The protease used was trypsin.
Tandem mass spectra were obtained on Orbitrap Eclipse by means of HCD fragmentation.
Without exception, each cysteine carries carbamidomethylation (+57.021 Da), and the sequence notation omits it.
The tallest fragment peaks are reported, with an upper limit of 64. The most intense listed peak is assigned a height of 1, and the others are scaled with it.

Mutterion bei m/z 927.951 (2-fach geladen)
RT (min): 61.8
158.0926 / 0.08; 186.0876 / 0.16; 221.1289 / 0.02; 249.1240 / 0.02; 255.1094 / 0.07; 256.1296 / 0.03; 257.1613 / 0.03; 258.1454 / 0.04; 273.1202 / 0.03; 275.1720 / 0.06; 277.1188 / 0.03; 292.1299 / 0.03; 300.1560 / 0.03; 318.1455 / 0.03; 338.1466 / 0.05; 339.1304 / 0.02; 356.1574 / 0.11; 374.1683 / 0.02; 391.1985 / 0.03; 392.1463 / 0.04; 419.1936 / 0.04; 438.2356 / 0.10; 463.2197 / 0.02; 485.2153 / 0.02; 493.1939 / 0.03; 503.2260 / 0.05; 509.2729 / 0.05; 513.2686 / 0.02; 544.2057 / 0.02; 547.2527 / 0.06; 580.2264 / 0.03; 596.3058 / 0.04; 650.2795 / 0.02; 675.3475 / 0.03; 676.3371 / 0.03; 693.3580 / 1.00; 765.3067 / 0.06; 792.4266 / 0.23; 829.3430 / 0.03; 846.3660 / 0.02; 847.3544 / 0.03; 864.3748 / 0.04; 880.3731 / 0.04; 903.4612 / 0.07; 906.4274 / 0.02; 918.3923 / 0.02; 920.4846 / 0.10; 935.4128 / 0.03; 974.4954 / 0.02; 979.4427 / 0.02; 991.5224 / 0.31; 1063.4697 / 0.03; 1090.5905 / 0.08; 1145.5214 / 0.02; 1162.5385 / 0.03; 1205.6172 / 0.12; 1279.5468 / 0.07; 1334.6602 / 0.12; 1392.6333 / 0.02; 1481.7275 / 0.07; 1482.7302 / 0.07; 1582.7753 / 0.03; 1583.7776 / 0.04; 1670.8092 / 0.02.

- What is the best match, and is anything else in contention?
  NASTFEDVAQVPSAYQK
Posterior probability: 99%

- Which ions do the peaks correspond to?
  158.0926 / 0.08 a2; 186.0876 / 0.16 b2; 221.1289 / 0.02 internal TF-CO; 249.1240 / 0.02 internal TF; 255.1094 / 0.07 b3-H2O; 256.1296 / 0.03 internal PSA; 257.1613 / 0.03 y2-H2O; 258.1454 / 0.04 y2-NH3; 273.1202 / 0.03 b3; 275.1720 / 0.06 y2; 277.1188 / 0.03 internal FE; 292.1299 / 0.03 internal YQ; 300.1560 / 0.03 none; 318.1455 / 0.03 none; 338.1466 / 0.05 none; 339.1304 / 0.02 none; 356.1574 / 0.11 b4-H2O; 374.1683 / 0.02 b4; 391.1985 / 0.03 none; 392.1463 / 0.04 internal FED; 419.1936 / 0.04 internal PSAY; 438.2356 / 0.10 y3; 463.2197 / 0.02 none; 485.2153 / 0.02 none; 493.1939 / 0.03 internal TFED; 503.2260 / 0.05 b5-H2O; 509.2729 / 0.05 y4; 513.2686 / 0.02 none; 544.2057 / 0.02 none; 547.2527 / 0.06 internal PSAYQ; 580.2264 / 0.03 none; 596.3058 / 0.04 y5; 650.2795 / 0.02 b6; 675.3475 / 0.03 y6-H2O; 676.3371 / 0.03 y6-NH3; 693.3580 / 1.00 y6; 765.3067 / 0.06 b7; 792.4266 / 0.23 y7; 829.3430 / 0.03 none; 846.3660 / 0.02 b8-H2O; 847.3544 / 0.03 b8-NH3; 864.3748 / 0.04 b8; 880.3731 / 0.04 none; 903.4612 / 0.07 y8-NH3; 906.4274 / 0.02 none; 918.3923 / 0.02 b9-NH3; 920.4846 / 0.10 y8; 935.4128 / 0.03 b9; 974.4954 / 0.02 y9-NH3; 979.4427 / 0.02 none; 991.5224 / 0.31 y9; 1063.4697 / 0.03 b10; 1090.5905 / 0.08 y10; 1145.5214 / 0.02 b11-NH3; 1162.5385 / 0.03 b11; 1205.6172 / 0.12 y11; 1279.5468 / 0.07 none; 1334.6602 / 0.12 y12; 1392.6333 / 0.02 none; 1481.7275 / 0.07 y13; 1482.7302 / 0.07 y13 isotope; 1582.7753 / 0.03 y14; 1583.7776 / 0.04 y14 isotope; 1670.8092 / 0.02 none.

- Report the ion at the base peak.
  Ion y6 is the peak at m/z 693.3580: the last 6 residues (PSAYQK), charge 1+.

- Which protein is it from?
  Src substrate cortactin (Cttn, G3HQ69), residues 320 to 336.